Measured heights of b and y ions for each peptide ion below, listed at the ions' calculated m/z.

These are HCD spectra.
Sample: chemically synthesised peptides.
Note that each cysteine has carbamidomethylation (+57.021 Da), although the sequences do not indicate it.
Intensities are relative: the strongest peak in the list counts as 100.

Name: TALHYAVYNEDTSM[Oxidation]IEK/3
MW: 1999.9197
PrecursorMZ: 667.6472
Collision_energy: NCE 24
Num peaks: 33
147.113 15 y(1)
173.092 5 b(2)
276.155 11 y(2)
312.157 1 y(5)++
329.171 4 b(6)++
362.681 7 y(6)++
378.706 5 b(7)++
389.239 8 y(3)
420.194 2 y(7)++
423.235 6 b(4)
460.237 7 b(8)++
484.716 3 y(8)++
517.259 15 b(9)++
536.275 7 y(4)
541.737 9 y(9)++
581.780 16 b(10)++
586.298 8 b(5)
623.307 28 y(5)
639.293 4 b(11)++
657.336 33 b(6)
672.803 1 y(11)++
689.817 6 b(12)++
724.355 45 y(6)
756.404 100 b(7)
839.382 60 y(7)
914.925 1 y(15)++
919.467 33 b(8)
968.424 28 y(8)
1033.510 13 b(9)
1082.467 17 y(9)
1162.553 2 b(10)
1245.530 3 y(10)
1277.580 2 b(11)

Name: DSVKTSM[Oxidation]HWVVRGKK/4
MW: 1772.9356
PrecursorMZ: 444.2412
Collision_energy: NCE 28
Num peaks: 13
147.113 25 y(1)
203.066 25 b(2)
337.207 25 y(8)+++
343.737 12 y(6)++
436.777 62 y(7)++
448.912 25 y(11)+++
451.705 12 b(8)++
491.610 88 y(12)+++
505.306 50 y(8)++
524.633 100 y(13)+++
543.284 25 b(14)+++
553.643 38 y(14)+++
672.864 38 y(11)++

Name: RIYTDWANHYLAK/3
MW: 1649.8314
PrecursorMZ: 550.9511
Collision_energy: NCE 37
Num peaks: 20
147.113 25 y(1)
218.150 19 y(2)
270.192 6 b(2)
316.182 5 y(5)++
331.234 7 y(3)
373.203 1 y(6)++
433.256 9 b(3)
453.727 1 b(7)++
494.297 13 y(4)
501.761 2 y(8)++
534.303 8 b(4)
579.278 28 b(9)++
631.356 9 y(5)
649.330 100 b(5)
660.810 8 b(10)++
816.436 9 y(7)
835.410 14 b(6)
906.447 14 b(7)
1020.490 47 b(8)
1157.549 2 b(9)

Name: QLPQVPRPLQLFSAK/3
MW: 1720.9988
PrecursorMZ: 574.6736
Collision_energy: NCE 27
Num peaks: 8
147.113 1 y(1)
242.150 8 b(2)
578.846 18 y(10)++
579.343 13 b(10)++
628.380 8 y(11)++
692.409 6 y(12)++
740.935 100 y(13)++
797.477 2 y(14)++

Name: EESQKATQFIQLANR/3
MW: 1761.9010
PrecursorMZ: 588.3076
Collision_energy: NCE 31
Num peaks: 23
175.119 7 y(1)
237.145 1 y(4)++
259.092 6 b(2)
289.162 6 y(2)
301.174 2 y(5)++
357.716 3 y(6)++
360.199 30 y(3)
451.714 2 b(8)++
473.283 46 y(4)
525.249 6 b(9)++
601.342 100 y(5)
645.370 4 y(11)++
673.315 2 b(6)
714.426 25 y(6)
752.915 10 y(13)++
774.363 3 b(7)
817.436 2 y(14)++
861.494 16 y(7)
902.421 8 b(8)
989.553 2 y(8)
1049.490 8 b(9)
1090.600 1 y(9)
1161.637 3 y(10)

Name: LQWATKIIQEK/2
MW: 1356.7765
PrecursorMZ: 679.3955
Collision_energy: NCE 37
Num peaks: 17
147.113 20 y(1)
242.150 100 b(2)
276.155 21 y(2)
404.214 20 y(3)
428.229 15 b(3)
430.266 2 y(7)++
465.785 5 y(8)++
499.266 7 b(4)
517.298 46 y(4)
558.824 12 y(9)++
630.382 27 y(5)
728.409 5 b(6)
758.477 19 y(6)
841.493 16 b(7)
859.525 30 y(7)
930.562 42 y(8)
1116.641 35 y(9)

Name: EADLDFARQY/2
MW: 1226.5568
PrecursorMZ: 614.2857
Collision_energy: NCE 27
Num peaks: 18
182.081 16 y(1)
201.087 10 b(2)
310.140 4 y(2)
316.114 22 b(3)
429.198 2 b(4)
456.732 1 y(7)++
466.241 23 y(3)
523.749 2 b(9)++
537.278 39 y(4)
544.225 4 b(5)
684.346 66 y(5)
691.293 2 b(6)
799.373 100 y(6)
912.457 24 y(7)
918.432 7 b(8)
1027.484 37 y(8)
1046.490 5 b(9)
1098.521 4 y(9)

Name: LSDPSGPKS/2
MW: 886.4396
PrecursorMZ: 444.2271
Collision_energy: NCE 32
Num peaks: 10
106.050 1 y(1)
201.123 13 b(2)
286.656 6 y(6)++
316.150 3 b(3)
331.198 11 y(3)
388.219 14 y(4)
475.251 11 y(5)
572.304 100 y(6)
687.331 31 y(7)
774.363 62 y(8)

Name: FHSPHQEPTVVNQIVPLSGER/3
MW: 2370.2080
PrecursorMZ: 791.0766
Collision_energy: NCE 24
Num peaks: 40
175.119 2 y(1)
285.135 14 b(2)
329.680 11 y(6)++
361.183 2 y(3)
372.167 4 b(3)
379.214 3 y(7)++
432.193 2 b(7)++
448.215 4 y(4)
480.720 1 b(8)++
499.785 1 y(9)++
531.244 9 b(9)++
556.807 2 y(10)++
561.299 2 y(5)
580.778 27 b(10)++
606.278 2 b(5)
606.341 1 y(11)++
630.312 23 b(11)++
658.352 100 y(6)
687.333 23 b(12)++
734.337 4 b(6)
751.363 65 b(13)++
754.925 4 y(14)++
757.420 72 y(7)
807.905 47 b(14)++
857.439 39 b(15)++
863.379 9 b(7)
870.504 38 y(8)
952.005 2 y(17)++
998.563 13 y(9)
1000.532 2 y(18)++
1044.048 4 y(19)++
1061.480 1 b(9)
1112.606 19 y(10)
1160.548 8 b(10)
1211.674 6 y(11)
1259.617 9 b(11)
1373.660 3 b(12)
1501.718 1 b(13)
1614.802 1 b(14)
1713.871 1 b(15)

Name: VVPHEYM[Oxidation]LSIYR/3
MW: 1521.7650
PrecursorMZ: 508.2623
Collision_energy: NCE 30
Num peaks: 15
175.119 6 y(1)
199.144 22 b(2)
338.182 11 y(2)
451.266 14 y(3)
538.298 30 y(4)
614.295 48 y(9)++
651.382 22 y(5)
662.821 100 y(10)++
712.356 5 y(11)++
725.362 3 b(6)
798.418 5 y(6)
872.397 7 b(7)
961.481 16 y(7)
1090.524 29 y(8)
1227.583 2 y(9)

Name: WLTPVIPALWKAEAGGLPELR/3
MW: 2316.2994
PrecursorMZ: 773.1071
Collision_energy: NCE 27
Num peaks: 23
175.119 2 y(1)
288.203 6 y(2)
300.171 40 b(2)
401.218 32 b(3)
514.298 9 y(4)
570.822 3 y(11)++
663.862 4 y(12)++
684.404 3 y(6)
710.424 2 b(6)
720.404 2 y(13)++
741.425 10 y(7)
804.449 70 y(15)++
812.462 8 y(8)
860.991 16 y(16)++
910.525 7 y(17)++
941.505 7 y(9)
959.051 100 y(18)++
1009.575 57 y(19)++
1012.542 14 y(10)
1066.117 5 y(20)++
1140.637 5 y(11)
1326.716 5 y(12)
1607.890 13 y(15)

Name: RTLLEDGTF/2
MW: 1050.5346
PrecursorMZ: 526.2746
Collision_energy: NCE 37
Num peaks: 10
166.086 100 y(1)
258.156 3 b(2)
267.134 10 y(2)
371.240 21 b(3)
443.735 2 b(8)++
484.324 34 b(4)
613.367 33 b(5)
728.394 52 b(6)
785.415 42 b(7)
886.463 13 b(8)